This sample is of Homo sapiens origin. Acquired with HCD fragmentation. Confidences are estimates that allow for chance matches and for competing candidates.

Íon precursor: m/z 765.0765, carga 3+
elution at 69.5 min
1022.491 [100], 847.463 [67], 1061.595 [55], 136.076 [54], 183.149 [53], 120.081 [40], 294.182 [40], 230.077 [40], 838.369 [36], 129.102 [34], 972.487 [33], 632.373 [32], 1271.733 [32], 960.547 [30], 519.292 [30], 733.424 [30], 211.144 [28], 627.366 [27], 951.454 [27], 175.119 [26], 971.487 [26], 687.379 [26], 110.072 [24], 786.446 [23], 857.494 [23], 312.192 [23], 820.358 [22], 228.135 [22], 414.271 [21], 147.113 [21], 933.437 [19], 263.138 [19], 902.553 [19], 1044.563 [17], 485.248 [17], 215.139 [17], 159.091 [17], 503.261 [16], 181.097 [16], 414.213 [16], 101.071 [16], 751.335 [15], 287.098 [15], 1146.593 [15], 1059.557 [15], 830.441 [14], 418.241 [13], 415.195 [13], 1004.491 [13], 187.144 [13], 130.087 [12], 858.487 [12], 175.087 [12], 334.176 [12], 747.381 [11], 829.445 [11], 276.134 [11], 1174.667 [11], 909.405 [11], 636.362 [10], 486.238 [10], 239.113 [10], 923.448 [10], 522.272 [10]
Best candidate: IAEHANDSLAPITLNTITAATR (0.99)
Theoretical neutral mass: 2292.2074 Da; Precursor mass error: +0.1 ppm; Explained intensity: 57%; Backbone bonds with an ion: 13 of 21; Organism: Homo sapiens; Residues the ladder does not order: I1-A5, N6-D7, P11-I12, A19-T21
Peak annotations: immonium H 110.072, y1 175.119, internal PI-CO 183.149, internal IT-CO 187.144, internal PI 211.144, internal IT 215.139, internal LN 228.135, internal ND 230.077, internal PIT-H2O 294.182, internal PIT 312.192, y4 418.241, y5 519.292, b5 522.272, y12-H2O^2+ 627.366, y6 632.373, y7 733.424, b7 751.335, b8-H2O 820.358, y8-NH3 830.441, b8 838.369, y8 847.463, b9-H2O 933.437, b9 951.454, y9 960.547, b10 1022.491, y10-NH3 1044.563, y10 1061.595, y12 1271.733